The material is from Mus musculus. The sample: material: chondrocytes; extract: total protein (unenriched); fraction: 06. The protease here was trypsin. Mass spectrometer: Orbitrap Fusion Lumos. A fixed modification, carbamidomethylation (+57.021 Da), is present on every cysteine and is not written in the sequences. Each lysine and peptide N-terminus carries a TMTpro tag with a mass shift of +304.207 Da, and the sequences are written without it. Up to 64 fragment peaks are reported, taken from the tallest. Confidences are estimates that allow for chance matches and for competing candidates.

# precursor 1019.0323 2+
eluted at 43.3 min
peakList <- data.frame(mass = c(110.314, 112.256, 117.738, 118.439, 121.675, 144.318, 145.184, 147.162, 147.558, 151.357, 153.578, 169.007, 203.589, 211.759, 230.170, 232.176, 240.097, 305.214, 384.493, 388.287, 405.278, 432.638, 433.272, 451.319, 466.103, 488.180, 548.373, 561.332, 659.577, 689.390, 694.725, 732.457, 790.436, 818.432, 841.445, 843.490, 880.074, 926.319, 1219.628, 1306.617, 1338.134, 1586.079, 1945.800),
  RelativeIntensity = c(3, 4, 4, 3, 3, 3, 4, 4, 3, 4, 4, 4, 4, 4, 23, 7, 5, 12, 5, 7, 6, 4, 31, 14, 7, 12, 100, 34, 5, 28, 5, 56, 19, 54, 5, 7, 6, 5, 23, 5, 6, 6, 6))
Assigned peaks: 451.319 y1, 548.373 y2, 732.457 y4, 1219.628 y8, 433.272 b1, 561.332 b2, 689.390 b3, 818.432 b4, 843.490 y5-H2O, 405.278 a1, 790.436 a4, 488.180 internal EPTC, 305.214 intact tag
Ranking: {"QQQEPTCEPSPK": 0.99}
Modified residues: only the fixed ones; Elemental formula: C74[13C]14H143N19[15N]4O29S; Monoisotopic mass: 2036.0494 Da; Precursor error: +0.3 ppm; Matched intensity: 72%; Backbone bonds with an ion: 7 of 11; Protein: High mobility group protein HMGI-C (Hmga2, P52927); Taxon: Mus musculus; Precursor neutral mass: 2036.050 Da; Residues the ladder does not order: P5-E8, P9-S10